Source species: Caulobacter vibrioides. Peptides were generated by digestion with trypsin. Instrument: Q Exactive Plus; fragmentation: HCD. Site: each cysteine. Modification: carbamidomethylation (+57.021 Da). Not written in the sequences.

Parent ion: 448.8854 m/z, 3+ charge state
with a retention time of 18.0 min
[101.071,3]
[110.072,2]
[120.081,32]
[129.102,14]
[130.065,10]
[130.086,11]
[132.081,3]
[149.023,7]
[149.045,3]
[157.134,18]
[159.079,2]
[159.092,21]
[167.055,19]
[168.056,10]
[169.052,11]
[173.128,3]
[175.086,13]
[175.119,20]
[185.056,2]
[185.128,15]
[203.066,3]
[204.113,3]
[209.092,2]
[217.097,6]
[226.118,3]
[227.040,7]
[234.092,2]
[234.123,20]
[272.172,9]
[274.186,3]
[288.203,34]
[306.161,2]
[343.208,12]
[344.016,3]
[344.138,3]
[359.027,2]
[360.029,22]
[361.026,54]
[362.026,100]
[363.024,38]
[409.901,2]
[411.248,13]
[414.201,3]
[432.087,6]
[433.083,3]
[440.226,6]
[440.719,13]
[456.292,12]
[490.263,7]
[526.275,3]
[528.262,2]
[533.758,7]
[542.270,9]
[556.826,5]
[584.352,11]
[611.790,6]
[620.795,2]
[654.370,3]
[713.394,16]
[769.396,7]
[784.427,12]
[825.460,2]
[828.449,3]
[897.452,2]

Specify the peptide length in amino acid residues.
10 amino acid residues.

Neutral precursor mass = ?
Multiplying (m/z − 1.00728) by 3 gives a neutral mass of 1343.634 Da.

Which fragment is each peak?
175.119 → y1
274.186 → y2
411.248 → y3
526.275 → y4
654.370 → y5
769.396 → y6
897.452 → y7
542.270 → y8 2+
440.226 → y7-H2O 2+
440.719 → y7-NH3 2+
533.758 → y8-NH3 2+
234.123 → a2
101.071 → Q immonium
110.072 → H immonium
120.081 → F immonium
159.092 → W immonium

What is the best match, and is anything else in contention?
NFWQDKDHVR, 0.99

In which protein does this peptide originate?
Serine protease, peptidase family S9A (CCNA_03802, A0A0H3CD87), residues 111 to 120.

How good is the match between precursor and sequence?
The m/z should be 448.8863 in theory, so the error is -2.0 ppm.

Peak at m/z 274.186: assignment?
m/z 274.186 is assigned as y2, that is, the last 2 residues (VR), charge 1+.

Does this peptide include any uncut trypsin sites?
It contains 1, located after K6.